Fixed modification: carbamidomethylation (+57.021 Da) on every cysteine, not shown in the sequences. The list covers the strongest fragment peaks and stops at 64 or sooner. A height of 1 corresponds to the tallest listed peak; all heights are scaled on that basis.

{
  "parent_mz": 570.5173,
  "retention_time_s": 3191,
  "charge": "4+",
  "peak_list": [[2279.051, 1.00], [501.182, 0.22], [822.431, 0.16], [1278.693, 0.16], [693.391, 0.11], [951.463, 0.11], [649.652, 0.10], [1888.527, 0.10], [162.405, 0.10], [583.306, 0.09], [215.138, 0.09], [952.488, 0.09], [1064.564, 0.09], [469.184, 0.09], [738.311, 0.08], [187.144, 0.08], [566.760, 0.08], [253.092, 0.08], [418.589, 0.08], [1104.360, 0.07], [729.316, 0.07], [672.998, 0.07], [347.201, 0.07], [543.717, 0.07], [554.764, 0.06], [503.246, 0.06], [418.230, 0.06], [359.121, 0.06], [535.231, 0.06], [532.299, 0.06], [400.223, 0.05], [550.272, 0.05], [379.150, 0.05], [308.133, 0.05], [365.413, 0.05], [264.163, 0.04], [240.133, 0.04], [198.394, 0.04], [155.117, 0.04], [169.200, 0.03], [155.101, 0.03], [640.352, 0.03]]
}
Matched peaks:
y4: 418.230
y6 +FK: 693.391
y6++: 347.201
y7 +E: 822.431
y8 +E: 951.463
y9 +L: 1064.564
y10++ +T: 583.306
y11 +I: 1278.693
y17+++: 672.998
b6++: 379.150
b8++ +DE: 501.182
b12++: 729.316
y4-H2O: 400.223
precursor: 2279.051
int(NDE): 359.121
Suggested sequence: M(ox)DKDHNDEITLEEFKEAAK
P(correct): 99%
Competing matches: n/a
PTMs: oxidation on M1
Formula: C96H151N25O37S
Precursor mass error: -1.0 ppm
Explained intensity: 58%
Bond coverage: 9 of 18
Observed mass: 2278.040 Da
Order not fixed by the main ion series: M1-D2, K3-N6, D7-E8, F14-K15, E16-K19

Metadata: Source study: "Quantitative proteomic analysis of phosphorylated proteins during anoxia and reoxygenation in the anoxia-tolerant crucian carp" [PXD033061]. The analysed material came from Carassius carassius. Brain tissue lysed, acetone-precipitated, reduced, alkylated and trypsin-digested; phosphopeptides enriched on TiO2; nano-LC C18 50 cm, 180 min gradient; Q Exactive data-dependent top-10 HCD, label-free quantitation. The sample: material: brain; extract: phosphopeptides (TiO2 enrichment). Protease for the digest: trypsin. Run on Q Exactive.